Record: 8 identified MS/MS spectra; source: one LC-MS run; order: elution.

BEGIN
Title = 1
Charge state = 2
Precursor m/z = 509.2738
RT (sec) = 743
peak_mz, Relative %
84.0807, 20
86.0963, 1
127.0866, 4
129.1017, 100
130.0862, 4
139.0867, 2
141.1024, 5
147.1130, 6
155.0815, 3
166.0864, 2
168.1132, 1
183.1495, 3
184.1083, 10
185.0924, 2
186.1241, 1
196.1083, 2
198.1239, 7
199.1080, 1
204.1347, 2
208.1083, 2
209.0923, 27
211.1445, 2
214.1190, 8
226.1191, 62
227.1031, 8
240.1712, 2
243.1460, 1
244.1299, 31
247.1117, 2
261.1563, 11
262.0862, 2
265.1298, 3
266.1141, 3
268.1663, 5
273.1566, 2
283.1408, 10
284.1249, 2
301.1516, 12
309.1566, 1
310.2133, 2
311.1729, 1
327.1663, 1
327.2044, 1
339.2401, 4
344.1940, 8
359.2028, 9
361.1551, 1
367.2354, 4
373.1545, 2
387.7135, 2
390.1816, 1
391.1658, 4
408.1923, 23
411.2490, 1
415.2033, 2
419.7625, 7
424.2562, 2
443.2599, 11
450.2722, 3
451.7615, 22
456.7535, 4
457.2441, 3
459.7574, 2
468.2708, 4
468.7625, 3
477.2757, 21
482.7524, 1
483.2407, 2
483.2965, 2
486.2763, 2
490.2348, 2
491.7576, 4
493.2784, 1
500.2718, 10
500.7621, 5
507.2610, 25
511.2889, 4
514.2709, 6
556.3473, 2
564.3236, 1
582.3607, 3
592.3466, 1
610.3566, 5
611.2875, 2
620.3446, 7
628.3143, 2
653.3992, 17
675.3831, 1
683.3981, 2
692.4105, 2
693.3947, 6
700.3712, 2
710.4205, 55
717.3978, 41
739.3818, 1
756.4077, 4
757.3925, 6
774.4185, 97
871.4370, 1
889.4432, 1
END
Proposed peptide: DKGPIVM[+15.9949]NK
Estimated probability: 99%
Error: +0.6 ppm
Bond coverage: 8 of 8
Protein match: Armadillo-like repeats domain-containing protein (KIW84_063209, A0A9D4W7Y8)
Neutral mass: 1016.533 Da
Marked peaks: y1-H2O = 129.1017, y7 = 774.4185, b2-H2O = 226.1191, y7-CH4SO = 710.4205, y6 = 717.3978, b2 = 244.1299, y4 = 507.2610, y3 = 408.1923, y8++ = 451.7615, prec-CH4SO++ = 477.2757, imm K-NH3 = 84.0807, y6-CH4SO = 653.3992, b3 = 301.1516, y4-CH4SO = 443.2599, y2 = 261.1563, b3-H2O = 283.1408, prec-H2O++ = 500.2718, y6++ = 359.2028, y3-CH4SO = 344.1940, b2-NH3 = 227.1031, y8-CH4SO++ = 419.7625, y5 = 620.3446, b7-CH4SO = 693.3947, b7 = 757.3925, y1 = 147.1130, b6 = 610.3566, prec-NH3++ = 500.7621, internal-GPI = 268.1663, internal-GPIV = 367.2354, b5 = 511.2889, y3-NH3 = 391.1658, y1-NH3 = 130.0862, internal-GP-CO = 127.0866, internal-PI-CO = 183.1495, a6 = 582.3607, internal-GP = 155.0815, a3 = 273.1566, b3-NH3 = 284.1249, y7++ = 387.7135, internal-VM[+15.9949] = 247.1117, a5 = 483.2965, y5-CH4SO = 556.3473, internal-PIV = 310.2133, y4-NH3 = 490.2348, internal-M[+15.9949]N = 262.0862, y6-NH3 = 700.3712, internal-PI = 211.1445, y3-H2O = 390.1816, b5-H2O = 493.2784, internal-KG = 186.1241, internal-VM[+15.9949]N = 361.1551, imm L/I = 86.0963, b7-H2O = 739.3818, y6-CH4SO++ = 327.2044, b6-H2O = 592.3466, b8 = 871.4370, y2-H2O = 243.1460

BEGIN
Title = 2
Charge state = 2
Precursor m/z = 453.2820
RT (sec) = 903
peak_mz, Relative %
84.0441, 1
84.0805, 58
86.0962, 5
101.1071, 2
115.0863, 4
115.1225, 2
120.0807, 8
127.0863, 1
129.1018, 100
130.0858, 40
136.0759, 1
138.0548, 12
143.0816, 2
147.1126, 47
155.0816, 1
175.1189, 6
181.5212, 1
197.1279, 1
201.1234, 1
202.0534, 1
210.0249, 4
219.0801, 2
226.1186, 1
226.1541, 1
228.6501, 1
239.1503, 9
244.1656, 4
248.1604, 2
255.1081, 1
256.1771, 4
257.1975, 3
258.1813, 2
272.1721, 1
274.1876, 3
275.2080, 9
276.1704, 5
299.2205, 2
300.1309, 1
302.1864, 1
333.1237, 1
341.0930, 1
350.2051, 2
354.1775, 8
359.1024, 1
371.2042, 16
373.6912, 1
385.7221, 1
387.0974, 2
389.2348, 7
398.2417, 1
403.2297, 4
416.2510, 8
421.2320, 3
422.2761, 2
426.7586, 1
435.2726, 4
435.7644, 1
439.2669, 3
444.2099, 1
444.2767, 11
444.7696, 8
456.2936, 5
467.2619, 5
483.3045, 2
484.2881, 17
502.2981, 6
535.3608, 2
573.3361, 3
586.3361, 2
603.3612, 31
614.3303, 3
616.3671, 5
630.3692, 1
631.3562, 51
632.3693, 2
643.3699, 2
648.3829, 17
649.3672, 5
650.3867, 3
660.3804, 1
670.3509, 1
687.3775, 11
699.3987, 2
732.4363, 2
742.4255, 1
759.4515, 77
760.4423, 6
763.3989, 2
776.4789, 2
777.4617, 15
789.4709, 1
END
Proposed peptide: VRDLFKK
Estimated probability: 99%
Error: +0.0 ppm
Bond coverage: 5 of 6
Neutral mass: 904.549 Da
Marked peaks: y1-H2O = 129.1018, b6 = 759.4515, imm K-NH3 = 84.0805, b5 = 631.3562, y1 = 147.1126, y1-NH3 = 130.0858, a5 = 603.3612, b4 = 484.2881, b3 = 371.2042, prec-H2O++ = 444.2767, b2-NH3 = 239.1503, y2 = 275.2080, prec-NH3++ = 444.7696, imm F = 120.0807, b3-NH3 = 354.1775, internal-FK = 276.1704, a4 = 456.2936, b4-NH3 = 467.2619, imm L/I = 86.0962, b2 = 256.1771, y2-H2O = 257.1975, b5-NH3 = 614.3303, y5 = 650.3867, y4 = 535.3608, imm K = 101.1071, y3 = 422.2761, y2-NH3 = 258.1813, b6-NH3 = 742.4255

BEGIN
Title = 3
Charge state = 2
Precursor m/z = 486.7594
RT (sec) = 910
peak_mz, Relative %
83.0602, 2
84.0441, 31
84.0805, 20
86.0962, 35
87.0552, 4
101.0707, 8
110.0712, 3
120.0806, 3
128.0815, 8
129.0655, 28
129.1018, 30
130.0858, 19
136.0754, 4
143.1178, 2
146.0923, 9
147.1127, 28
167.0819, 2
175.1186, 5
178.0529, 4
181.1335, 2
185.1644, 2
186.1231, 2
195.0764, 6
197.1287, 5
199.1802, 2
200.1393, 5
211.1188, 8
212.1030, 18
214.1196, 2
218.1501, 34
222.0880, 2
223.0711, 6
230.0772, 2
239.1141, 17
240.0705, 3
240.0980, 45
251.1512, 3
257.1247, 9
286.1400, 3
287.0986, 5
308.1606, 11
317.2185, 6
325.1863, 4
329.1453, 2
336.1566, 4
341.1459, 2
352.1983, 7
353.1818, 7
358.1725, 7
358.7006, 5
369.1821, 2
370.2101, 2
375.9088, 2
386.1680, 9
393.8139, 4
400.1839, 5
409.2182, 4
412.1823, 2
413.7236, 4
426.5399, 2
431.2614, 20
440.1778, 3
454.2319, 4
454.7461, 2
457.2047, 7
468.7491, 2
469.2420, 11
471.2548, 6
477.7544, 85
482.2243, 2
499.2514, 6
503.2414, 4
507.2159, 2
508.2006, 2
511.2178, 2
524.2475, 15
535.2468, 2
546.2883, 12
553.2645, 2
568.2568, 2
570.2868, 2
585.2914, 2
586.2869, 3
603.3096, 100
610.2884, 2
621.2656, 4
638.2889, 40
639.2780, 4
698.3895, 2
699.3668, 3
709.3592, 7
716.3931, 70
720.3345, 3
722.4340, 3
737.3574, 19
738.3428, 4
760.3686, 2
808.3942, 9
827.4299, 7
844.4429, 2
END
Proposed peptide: QQLGDNVAK
Estimated probability: 99%
Error: +0.7 ppm
Bond coverage: 7 of 8
Protein match: Histidine kinase/HSP90-like ATPase domain-containing protein (KIW84_022757, A0A9D4YFN9)
Neutral mass: 971.504 Da
Marked peaks: y6 = 603.3096, prec-H2O++ = 477.7544, y7 = 716.3931, b2-NH3 = 240.0980, b6-H2O = 638.2889, imm L/I = 86.0962, y2 = 218.1501, imm Q-NH3 = 84.0441, y1-H2O = 129.1018, y1 = 147.1127, y4 = 431.2614, imm K-NH3 = 84.0805, y1-NH3 = 130.0858, b7-H2O = 737.3574, b2-H2O = 239.1141, b5-H2O = 524.2475, y5 = 546.2883, b8-H2O = 808.3942, internal-GDNV = 386.1680, b2 = 257.1247, a1 = 101.0707, b3-H2O = 352.1983, b3-NH3 = 353.1818, y8-NH3 = 827.4299, y3 = 317.2185, internal-LGDN = 400.1839, internal-GDN = 287.0986, y7++ = 358.7006, y2-H2O = 200.1393, imm N = 87.0552, y8-H2O++ = 413.7236, b4-H2O = 409.2182, b6-NH3 = 639.2780, b7-NH3 = 738.3428, internal-LGD = 286.1400, y6-NH3 = 586.2869, y7-NH3 = 699.3668, y7-H2O = 698.3895, internal-DN = 230.0772, internal-NV-CO = 186.1231, internal-NV = 214.1196, internal-DNV = 329.1453, b3 = 370.2101

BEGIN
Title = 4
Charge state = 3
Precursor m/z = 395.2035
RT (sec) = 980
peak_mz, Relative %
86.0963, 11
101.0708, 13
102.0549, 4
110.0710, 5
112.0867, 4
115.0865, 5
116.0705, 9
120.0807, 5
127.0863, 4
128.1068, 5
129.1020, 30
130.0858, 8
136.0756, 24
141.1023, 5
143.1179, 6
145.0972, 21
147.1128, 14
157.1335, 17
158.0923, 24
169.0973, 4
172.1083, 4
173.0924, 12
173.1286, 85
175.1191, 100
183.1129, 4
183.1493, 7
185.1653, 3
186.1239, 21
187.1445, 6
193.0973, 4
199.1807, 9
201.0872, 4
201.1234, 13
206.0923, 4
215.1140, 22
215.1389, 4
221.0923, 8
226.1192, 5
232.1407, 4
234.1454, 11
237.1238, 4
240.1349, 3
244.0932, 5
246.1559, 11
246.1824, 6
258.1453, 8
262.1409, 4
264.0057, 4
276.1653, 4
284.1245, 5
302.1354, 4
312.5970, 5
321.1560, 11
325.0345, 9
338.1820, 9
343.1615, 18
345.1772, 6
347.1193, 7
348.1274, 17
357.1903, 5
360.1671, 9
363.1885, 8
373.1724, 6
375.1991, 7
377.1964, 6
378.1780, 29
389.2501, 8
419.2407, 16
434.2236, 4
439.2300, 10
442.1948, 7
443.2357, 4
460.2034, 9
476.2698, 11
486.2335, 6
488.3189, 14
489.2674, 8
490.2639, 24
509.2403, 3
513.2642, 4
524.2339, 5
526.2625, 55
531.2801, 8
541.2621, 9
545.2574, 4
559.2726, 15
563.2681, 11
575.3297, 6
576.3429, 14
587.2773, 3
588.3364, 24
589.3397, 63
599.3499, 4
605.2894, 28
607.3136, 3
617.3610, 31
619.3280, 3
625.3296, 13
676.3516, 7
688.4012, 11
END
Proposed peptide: KEDSVVSTYR
Estimated probability: 99%
Error: +0.5 ppm
Bond coverage: 8 of 9
Protein match: Pyruvate dehydrogenase E1 component subunit alpha (KIW84_030066, A0A9D4XM73)
Neutral mass: 1182.589 Da
Marked peaks: y1 = 175.1191, y4 = 526.2625, imm Y = 136.0756, y1-NH3 = 158.0923, b5 = 559.2726, y5 = 625.3296, y2-NH3 = 321.1560, y3 = 439.2300, y2 = 338.1820, b4 = 460.2034, b5-H2O = 541.2621, b2 = 258.1453, a5 = 531.2801, b4-H2O = 442.1948, a3 = 345.1772, b3 = 373.1724, internal-DSV-H2O = 284.1245, imm R-NH3 = 112.0867, internal-DSV = 302.1354, imm E = 102.0549, y4-NH3 = 509.2403, b2-H2O = 240.1349

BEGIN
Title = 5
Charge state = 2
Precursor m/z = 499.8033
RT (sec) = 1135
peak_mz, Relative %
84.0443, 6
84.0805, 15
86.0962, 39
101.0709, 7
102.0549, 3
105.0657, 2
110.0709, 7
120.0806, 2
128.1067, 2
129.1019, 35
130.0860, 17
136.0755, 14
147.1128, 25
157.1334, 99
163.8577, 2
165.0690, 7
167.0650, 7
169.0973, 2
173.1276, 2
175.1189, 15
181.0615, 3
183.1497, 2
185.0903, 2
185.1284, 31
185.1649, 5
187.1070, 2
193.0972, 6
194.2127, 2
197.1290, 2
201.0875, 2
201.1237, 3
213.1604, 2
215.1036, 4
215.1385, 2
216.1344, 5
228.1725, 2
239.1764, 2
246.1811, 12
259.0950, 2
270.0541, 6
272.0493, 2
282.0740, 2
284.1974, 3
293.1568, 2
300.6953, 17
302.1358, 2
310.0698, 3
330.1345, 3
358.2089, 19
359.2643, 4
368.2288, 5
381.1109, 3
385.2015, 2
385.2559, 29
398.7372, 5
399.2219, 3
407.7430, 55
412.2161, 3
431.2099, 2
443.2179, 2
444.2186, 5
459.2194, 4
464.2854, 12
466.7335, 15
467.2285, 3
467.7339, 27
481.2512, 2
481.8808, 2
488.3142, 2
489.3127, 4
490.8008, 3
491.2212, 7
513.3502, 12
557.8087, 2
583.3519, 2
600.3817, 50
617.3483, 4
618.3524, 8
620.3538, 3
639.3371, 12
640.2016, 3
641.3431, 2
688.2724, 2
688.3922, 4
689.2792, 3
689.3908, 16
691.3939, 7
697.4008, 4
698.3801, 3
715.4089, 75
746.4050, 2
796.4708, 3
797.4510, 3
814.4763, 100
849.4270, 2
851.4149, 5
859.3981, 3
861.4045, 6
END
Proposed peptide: AIVDSKPIR
Estimated probability: 99%
Error: +0.0 ppm
Bond coverage: 7 of 8
Protein match: NusG-like N-terminal domain-containing protein (KIW84_076627, A0A9D5A1E2)
Neutral mass: 997.592 Da
Marked peaks: y7 = 814.4763, a2 = 157.1334, y6 = 715.4089, y7++ = 407.7430, y5 = 600.3817, imm L/I = 86.0962, b2 = 185.1284, y3 = 385.2559, y6++ = 358.2089, y5++ = 300.6953, imm K-NH3 = 84.0805, y1 = 175.1189, y8++ = 464.2854, y4 = 513.3502, internal-SK = 216.1344, y3-NH3 = 368.2288, internal-IV-CO = 185.1649, y7-H2O++ = 398.7372, y6-H2O = 697.4008, internal-VD = 215.1036, y7-H2O = 796.4708, y7-NH3 = 797.4510, y6-NH3 = 698.3801, b4 = 399.2219, b3 = 284.1974, prec-H2O++ = 490.8008, internal-VD-CO = 187.1070, internal-IV = 213.1604, internal-VDS = 302.1358, y5-NH3 = 583.3519

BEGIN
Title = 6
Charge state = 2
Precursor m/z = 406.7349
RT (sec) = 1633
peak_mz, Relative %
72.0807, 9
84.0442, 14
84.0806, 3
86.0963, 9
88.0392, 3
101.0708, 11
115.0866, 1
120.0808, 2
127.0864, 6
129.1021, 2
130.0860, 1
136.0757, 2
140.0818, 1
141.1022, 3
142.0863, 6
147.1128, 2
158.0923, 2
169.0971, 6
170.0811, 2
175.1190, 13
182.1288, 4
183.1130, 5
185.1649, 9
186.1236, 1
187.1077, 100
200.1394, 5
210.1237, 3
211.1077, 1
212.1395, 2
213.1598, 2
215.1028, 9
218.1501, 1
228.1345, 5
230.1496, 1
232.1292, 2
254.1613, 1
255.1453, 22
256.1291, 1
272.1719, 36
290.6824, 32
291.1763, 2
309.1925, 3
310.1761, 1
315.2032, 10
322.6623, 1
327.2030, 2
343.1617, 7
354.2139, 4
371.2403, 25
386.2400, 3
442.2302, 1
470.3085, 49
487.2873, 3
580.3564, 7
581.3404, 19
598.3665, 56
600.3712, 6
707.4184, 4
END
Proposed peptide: DVQVVPR
Estimated probability: 99%
Error: +0.1 ppm
Bond coverage: 5 of 6
Protein match: YdbS-like PH domain-containing protein (KIW84_023603, A0A9D4YDE2)
Neutral mass: 811.455 Da
Marked peaks: a2 = 187.1077, y5 = 598.3665, y4 = 470.3085, y2 = 272.1719, y3 = 371.2403, y2-NH3 = 255.1453, y5-NH3 = 581.3404, imm Q-NH3 = 84.0442, y1 = 175.1190, imm Q = 101.0708, imm V = 72.0807, b2 = 215.1028, b3 = 343.1617, internal-VQ = 228.1345, internal-VQ-CO = 200.1394, y3-NH3 = 354.2139, a1 = 88.0392, internal-VQV = 327.2030, y5-NH3++ = 291.1763, y1-NH3 = 158.0923, y2-H2O = 254.1613, b4 = 442.2302
Another precursor seems to contribute: VIITAPAK [z=2] - y1 = 147.1128, b2 = 213.1598, y2 = 218.1501, y3 = 315.2032, y4 = 386.2400, y5 = 487.2873, y6 = 600.3712

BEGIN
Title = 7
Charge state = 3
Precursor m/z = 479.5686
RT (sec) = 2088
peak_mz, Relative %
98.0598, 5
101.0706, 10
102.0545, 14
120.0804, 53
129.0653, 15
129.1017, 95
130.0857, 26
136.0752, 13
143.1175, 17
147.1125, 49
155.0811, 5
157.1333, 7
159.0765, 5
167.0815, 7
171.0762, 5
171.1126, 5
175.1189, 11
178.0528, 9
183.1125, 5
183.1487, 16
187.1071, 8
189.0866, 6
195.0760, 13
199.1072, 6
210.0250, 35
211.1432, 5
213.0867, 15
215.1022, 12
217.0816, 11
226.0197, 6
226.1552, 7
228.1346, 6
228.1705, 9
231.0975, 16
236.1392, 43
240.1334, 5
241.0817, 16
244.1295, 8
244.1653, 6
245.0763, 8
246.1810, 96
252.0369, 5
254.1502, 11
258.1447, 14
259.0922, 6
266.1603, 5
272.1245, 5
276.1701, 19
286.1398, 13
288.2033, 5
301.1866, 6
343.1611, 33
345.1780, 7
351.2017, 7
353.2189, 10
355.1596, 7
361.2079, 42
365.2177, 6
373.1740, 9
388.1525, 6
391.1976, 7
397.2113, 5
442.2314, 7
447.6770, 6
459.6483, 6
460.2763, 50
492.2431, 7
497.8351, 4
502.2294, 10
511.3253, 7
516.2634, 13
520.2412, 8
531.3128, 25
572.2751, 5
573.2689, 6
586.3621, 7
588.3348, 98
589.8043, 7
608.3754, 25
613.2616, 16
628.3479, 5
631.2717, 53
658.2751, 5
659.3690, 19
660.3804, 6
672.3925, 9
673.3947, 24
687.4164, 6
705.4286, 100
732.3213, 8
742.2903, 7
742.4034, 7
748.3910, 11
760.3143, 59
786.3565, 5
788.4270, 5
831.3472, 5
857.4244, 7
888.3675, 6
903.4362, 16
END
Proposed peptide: EEFKDEAGAVDVK
Estimated probability: 99%
Error: +0.6 ppm
Bond coverage: 9 of 12
Protein match: ATP synthase 24 kDa subunit, mitochondrial (KIW84_071369, A0A9D4VI41)
Neutral mass: 1435.684 Da
Marked peaks: y6 = 588.3348, y2 = 246.1810, y1-H2O = 129.1017, b6-H2O = 760.3143, imm F = 120.0804, b5-H2O = 631.2717, y4 = 460.2763, y1 = 147.1125, y3 = 361.2079, internal-GAVD = 343.1611, y1-NH3 = 130.0857, y5 = 531.3128, y7 = 659.3690, internal-FK = 276.1701, internal-AV-CO = 143.1175, b2-H2O = 241.0817, y9 = 903.4362, a2 = 231.0975, internal-AG = 129.0653, a1 = 102.0545, internal-AVD = 286.1398, internal-VD = 215.1022, internal-DE-CO = 217.0816, internal-AG-CO = 101.0706, internal-KDE = 373.1740, y2-H2O = 228.1705, internal-KD = 244.1295, internal-VD-CO = 187.1071, internal-EFKD = 520.2412, internal-DE = 245.0763, internal-KDE-H2O = 355.1596, y11++ = 589.8043, internal-FKD = 391.1976, b8-H2O = 888.3675, internal-GAV = 228.1346, b3-H2O = 388.1525, b2 = 259.0922, y5++ = 266.1603, internal-AV = 171.1126, b7-H2O = 831.3472

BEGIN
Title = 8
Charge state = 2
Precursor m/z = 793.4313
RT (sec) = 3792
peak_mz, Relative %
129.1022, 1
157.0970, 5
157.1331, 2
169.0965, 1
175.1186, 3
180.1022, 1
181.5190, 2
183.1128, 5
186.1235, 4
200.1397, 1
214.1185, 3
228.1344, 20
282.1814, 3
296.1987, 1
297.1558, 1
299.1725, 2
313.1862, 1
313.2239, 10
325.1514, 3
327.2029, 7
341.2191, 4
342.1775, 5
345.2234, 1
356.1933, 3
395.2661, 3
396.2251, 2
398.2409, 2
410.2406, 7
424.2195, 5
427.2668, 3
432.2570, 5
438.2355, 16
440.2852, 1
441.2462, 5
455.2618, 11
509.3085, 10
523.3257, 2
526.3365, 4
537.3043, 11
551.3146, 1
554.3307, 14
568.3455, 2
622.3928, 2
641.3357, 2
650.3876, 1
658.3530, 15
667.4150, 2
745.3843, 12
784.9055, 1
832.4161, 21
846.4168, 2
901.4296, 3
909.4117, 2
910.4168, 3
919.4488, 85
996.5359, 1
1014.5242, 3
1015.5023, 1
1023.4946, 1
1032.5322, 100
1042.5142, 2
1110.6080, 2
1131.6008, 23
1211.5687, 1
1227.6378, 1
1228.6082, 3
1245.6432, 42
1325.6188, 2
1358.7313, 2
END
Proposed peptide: VGAINVISSSPESAVR
Estimated probability: 99%
Error: +0.6 ppm
Bond coverage: 12 of 15
Protein match: Aspartate aminotransferase (KIW84_060753, A0A9D4W2A0)
Neutral mass: 1584.848 Da
Marked peaks: y10 = 1032.5322, y9 = 919.4488, y12 = 1245.6432, y11 = 1131.6008, y8 = 832.4161, b3 = 228.1344, b5-NH3 = 438.2355, y6 = 658.3530, b6 = 554.3307, y7 = 745.3843, b6-NH3 = 537.3043, b5 = 455.2618, a4 = 313.2239, internal-INV = 327.2029, y4 = 432.2570, b2 = 157.0970, a6 = 526.3365, b4 = 341.2191, internal-NV-CO = 186.1235, y1 = 175.1186, y10-H2O = 1014.5242, internal-GAIN = 356.1933, internal-NV = 214.1185, y12-NH3 = 1228.6082, a5 = 427.2668, y9-H2O = 901.4296, b7 = 667.4150, internal-AIN = 299.1725, internal-AINV = 398.2409, y13 = 1358.7313, b7-NH3 = 650.3876, y10-NH3 = 1015.5023, internal-INVI = 440.2852, y3 = 345.2234, a2 = 129.1022, a3 = 200.1397, y12-H2O = 1227.6378

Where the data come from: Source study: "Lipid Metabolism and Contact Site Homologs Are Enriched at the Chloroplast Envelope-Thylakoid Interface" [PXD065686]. Species of origin: Lathyrus oleraceus. Experimental condition: material: chloroplast membrane fraction; extract: sucrose gradient membrane fraction, in-gel tryptic digest. Proteolytic enzyme: trypsin. MS/MS acquired on Orbitrap Eclipse.